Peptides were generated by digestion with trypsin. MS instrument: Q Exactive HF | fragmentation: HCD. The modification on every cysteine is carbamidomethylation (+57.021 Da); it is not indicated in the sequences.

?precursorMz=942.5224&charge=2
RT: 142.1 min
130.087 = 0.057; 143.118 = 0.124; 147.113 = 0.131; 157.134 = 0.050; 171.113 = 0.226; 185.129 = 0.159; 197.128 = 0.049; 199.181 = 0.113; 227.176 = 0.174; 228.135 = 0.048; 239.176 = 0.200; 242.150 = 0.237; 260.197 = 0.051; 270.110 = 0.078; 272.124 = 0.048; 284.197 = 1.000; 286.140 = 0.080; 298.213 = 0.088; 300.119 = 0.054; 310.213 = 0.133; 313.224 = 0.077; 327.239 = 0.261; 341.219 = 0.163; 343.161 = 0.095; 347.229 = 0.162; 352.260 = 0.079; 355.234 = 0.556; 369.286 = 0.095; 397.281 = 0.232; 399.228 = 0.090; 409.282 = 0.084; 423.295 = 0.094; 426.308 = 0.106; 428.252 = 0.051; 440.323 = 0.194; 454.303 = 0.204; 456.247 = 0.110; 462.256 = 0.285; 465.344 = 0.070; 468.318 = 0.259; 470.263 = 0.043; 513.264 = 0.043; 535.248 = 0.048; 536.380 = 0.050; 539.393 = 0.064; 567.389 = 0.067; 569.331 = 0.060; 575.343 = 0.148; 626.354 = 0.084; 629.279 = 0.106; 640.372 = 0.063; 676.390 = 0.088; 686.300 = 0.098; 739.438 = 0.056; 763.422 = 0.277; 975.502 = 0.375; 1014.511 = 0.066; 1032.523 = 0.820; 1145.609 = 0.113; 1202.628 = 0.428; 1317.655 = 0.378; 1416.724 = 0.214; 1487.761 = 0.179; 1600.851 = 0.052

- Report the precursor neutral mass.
  Neutral mass = 2 × (m/z − 1.00728) = 1883.030 Da.

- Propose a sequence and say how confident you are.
    GLILAVDGLGPDSTIDSIK | very high

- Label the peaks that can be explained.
  - b3, 284.20
- y10, 1032.52
- y12, 1202.63
- y13, 1317.66
- y9, 975.50
- y4, 462.26
- y7, 763.42
- b5, 468.32
- b4, 397.28
- b2, 171.11
- y14, 1416.72
- a5, 440.32
- y15, 1487.76
- internal LI, 227.18
- y3, 347.23
- internal LA, 185.13
- y5, 575.34
- y1, 147.11
- a2, 143.12
- internal LI-CO, 199.18
- y11, 1145.61
- internal PDSTID, 629.28
- a4, 369.29
- internal AVDG, 343.16
- internal LAVD, 399.23
- y6, 676.39
- internal ILA, 298.21
- internal AVD, 286.14
- internal GPD, 270.11
- b6, 567.39
- y10-H2O, 1014.51
- a6, 539.39
- y1-NH3, 130.09
- b8, 739.44
- internal PDS, 300.12
- y16, 1600.85
- y2, 260.20
- internal LA-CO, 157.13
- internal VDG, 272.12
- internal GLG, 228.14

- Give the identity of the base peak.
  Peak m/z 284.197 -> b3: the first 3 residues (GLI), charge 1+.